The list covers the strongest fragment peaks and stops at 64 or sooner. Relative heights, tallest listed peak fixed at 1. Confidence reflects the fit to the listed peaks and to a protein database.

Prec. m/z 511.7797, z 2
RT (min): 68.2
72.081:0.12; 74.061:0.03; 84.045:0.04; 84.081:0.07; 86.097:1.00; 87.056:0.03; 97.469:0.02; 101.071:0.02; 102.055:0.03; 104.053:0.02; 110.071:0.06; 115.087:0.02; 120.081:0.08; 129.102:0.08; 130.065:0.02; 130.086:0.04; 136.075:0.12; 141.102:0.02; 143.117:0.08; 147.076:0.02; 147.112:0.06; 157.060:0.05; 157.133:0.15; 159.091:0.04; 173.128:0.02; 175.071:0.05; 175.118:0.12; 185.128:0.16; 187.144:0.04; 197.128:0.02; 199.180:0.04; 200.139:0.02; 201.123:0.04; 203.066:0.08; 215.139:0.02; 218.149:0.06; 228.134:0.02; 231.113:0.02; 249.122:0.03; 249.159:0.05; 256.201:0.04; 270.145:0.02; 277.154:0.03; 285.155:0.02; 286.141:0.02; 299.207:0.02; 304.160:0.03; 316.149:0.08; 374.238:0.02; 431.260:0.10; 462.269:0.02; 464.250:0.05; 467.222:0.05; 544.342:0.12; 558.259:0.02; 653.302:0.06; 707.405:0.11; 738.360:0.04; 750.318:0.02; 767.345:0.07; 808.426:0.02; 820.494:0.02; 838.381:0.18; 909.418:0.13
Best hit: SDLYIGGVAK
Reliability: 99%
Calculated mass: 1021.5444 Da
Precursor mass error: +0.4 ppm
Matched intensity: 54%
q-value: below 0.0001
Taxon: Mus musculus
Measured neutral mass: 1021.545 Da
Residues the ladder does not order: S1-D2, G7-V8
Explained peaks: 147.112 y1; 218.149 y2; 374.238 y4; 431.260 y5; 544.342 y6; 707.405 y7; 820.494 y8; 203.066 b2; 316.149 b3; 129.102 y1-H2O; 130.086 y1-NH3; 200.139 y2-H2O; 201.123 y2-NH3; 299.207 y3-H2O; 175.071 a2; 228.134 int. IGG; 249.159 int. LY-CO; 277.154 int. LY; 285.155 int. GGVA; 72.081 imm(V); 84.081 imm(K-NH3); 86.097 imm(L/I); 136.075 imm(Y)

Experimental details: The sample was obtained from Mus musculus. Sample conditions: genotype: wild type. The proteins had been digested by trypsin. Instrument: Q Exactive Plus; fragmentation: HCD.